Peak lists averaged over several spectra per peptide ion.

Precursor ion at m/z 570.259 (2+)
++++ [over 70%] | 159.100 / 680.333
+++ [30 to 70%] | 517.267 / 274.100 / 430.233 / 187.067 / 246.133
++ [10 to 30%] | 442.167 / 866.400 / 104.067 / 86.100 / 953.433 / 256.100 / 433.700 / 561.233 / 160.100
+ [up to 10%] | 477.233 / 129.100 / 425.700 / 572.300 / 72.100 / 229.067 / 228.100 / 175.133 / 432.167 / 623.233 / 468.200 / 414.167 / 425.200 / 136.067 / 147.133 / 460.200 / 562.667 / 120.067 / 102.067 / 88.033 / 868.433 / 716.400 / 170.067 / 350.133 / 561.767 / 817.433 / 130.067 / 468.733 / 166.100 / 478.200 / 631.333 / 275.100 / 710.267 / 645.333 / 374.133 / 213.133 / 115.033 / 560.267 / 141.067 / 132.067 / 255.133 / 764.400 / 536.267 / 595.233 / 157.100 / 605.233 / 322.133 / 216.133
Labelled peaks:
  187.067 b2
  274.100 b3
  275.100 b3 iso1
  425.200 y7-17(2+)
  430.233 y4
  433.700 y7(2+)
  442.167 b4-18
  468.200 y8-18(2+)
  477.233 y8(2+)
  517.267 y5
  561.233 parent-18(2+)
  595.233 a5
  605.233 b5-18
  623.233 b5
  680.333 y6
  710.267 b6
  866.400 y7
  953.433 y8
Ranked matches:
  DASWYSPGTR (0.99)
Molecular formula: C50H70N14O17; Share of listed intensity explained: 50%; Bonds covered: 5 of 9; From protein: Thiosulfate sulfurtransferase (Tst, P24329); Taxon: Rattus norvegicus

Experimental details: Organism of origin: Rattus norvegicus. Fragmented using CID.